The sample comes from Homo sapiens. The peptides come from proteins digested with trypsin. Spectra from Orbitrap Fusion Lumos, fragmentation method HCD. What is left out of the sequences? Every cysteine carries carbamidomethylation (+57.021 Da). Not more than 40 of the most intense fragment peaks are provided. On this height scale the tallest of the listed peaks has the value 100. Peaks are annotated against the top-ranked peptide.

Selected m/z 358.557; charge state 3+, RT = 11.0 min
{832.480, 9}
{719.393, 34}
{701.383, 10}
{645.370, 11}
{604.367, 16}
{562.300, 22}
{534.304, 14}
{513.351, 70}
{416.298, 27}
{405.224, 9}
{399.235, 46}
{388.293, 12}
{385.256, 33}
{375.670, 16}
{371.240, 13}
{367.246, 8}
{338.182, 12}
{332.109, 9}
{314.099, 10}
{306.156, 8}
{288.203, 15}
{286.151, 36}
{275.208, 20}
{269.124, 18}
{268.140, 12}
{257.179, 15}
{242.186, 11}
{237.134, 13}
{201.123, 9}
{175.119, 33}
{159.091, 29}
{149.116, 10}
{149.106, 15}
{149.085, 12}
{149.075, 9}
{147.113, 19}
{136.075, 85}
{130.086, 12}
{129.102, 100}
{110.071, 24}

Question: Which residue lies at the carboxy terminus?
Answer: Lysine, i.e. K.

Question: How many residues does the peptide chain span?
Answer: It contains 9 residues.

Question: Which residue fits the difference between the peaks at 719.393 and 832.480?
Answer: The match is leucine or isoleucine (L/I): gap 113.087, residue mass 113.084.

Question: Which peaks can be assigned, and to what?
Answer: 147.11: y1 +K; 275.21: y2 +K; 388.29: y3 +I; 604.37: y5 +SE; 719.39: y6 +D; 832.48: y7 +I; 242.19: b2 +LK; 129.10: y1-H2O; 130.09: y1-NH3; 701.38: y6-H2O

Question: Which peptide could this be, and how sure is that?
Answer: LKIDSEIKK, probability 99%

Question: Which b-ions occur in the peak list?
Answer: b2.